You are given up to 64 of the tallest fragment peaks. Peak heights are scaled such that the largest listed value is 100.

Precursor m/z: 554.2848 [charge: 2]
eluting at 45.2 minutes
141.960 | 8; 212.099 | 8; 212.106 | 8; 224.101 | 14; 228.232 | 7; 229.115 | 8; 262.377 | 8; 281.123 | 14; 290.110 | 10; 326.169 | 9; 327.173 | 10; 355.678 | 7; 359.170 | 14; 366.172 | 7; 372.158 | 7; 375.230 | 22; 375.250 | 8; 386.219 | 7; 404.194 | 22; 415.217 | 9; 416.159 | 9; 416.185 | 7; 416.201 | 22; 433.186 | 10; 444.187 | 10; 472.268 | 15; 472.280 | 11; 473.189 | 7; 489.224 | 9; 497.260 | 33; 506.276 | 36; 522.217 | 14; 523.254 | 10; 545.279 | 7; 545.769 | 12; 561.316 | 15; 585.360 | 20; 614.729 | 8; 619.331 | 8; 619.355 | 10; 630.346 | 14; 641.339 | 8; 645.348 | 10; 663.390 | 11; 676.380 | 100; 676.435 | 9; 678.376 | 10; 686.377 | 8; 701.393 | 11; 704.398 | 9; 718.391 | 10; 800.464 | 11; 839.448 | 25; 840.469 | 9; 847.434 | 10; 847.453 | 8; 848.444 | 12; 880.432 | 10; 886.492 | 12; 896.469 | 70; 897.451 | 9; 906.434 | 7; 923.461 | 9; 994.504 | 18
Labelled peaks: 375.230 (y3 +SIR) | 506.276 (y4 +M) | 619.355 (y5 +I) | 676.380 (y6 +G) | 839.448 (y7 +Y) | 896.469 (y8 +G) | 497.260 (y9++ +P) | 212.106 (b2 +(+57.02)-GP) | 545.279 (p-H2O++) | 545.769 (p-NH3++)
Call: (+57.02)-GPGYGIMSIR (fairly high, 85%)
Monoisotopic mass: 1106.5543 Da
Precursor error: +0.7 ppm
Backbone bonds with an ion: 7 of 9
Protein's organism: Homo sapiens
Order not shown by the fragments: S8-R10

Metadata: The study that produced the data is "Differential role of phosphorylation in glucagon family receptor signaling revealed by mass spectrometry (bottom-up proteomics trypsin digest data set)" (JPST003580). The origin of the sample is Homo sapiens. Conditions of this sample: strain: FreeStyle 293-F; material: cells; treatment: biotinylated GCGR agonist; dose: 1 µM; time: 10 min. Digestion protease: trypsin.